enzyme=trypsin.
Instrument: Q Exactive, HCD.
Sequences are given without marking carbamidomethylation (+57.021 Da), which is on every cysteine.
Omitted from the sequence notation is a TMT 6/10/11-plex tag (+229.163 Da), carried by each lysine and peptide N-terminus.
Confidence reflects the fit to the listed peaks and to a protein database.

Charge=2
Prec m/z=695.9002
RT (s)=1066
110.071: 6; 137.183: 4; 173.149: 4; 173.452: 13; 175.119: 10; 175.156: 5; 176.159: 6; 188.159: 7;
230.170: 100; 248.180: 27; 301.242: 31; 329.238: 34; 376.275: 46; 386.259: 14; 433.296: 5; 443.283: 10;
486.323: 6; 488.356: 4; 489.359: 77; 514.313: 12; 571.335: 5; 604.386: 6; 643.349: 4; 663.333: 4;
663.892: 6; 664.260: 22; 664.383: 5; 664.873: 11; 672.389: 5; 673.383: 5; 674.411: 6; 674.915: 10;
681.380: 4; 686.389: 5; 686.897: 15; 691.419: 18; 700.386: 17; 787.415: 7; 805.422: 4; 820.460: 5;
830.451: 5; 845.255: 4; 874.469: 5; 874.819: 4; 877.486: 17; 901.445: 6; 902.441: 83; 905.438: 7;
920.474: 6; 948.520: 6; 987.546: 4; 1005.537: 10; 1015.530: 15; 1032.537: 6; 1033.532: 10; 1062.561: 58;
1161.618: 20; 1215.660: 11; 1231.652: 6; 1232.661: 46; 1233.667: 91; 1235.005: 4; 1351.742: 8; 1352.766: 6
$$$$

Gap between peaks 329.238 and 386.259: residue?
Subtraction gives 57.021, which matches the residue mass of glycine (G) (57.021).

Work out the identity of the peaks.
376.275 (y1 +K), 489.359 (y2 +I), 604.386 (y3 +D), 691.419 (y4 +S), 820.460 (y5 +E), 877.486 (y6 +G), 948.520 (y7 +A), 1005.537 (y8 +G), 1062.561 (y9 +G), 329.238 (b1 +V), 386.259 (b2 +G), 443.283 (b3 +G), 514.313 (b4 +A), 571.335 (b5 +G), 700.386 (b6 +E), 787.415 (b7 +S), 902.441 (b8 +D), 1015.530 (b9 +I), 301.242 (a1), 486.323 (a4), 672.389 (a6), 686.897 (precursor-H2O++), 230.170 (intact tag)

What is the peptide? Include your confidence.
VGGAGESDIK (prob. 99%)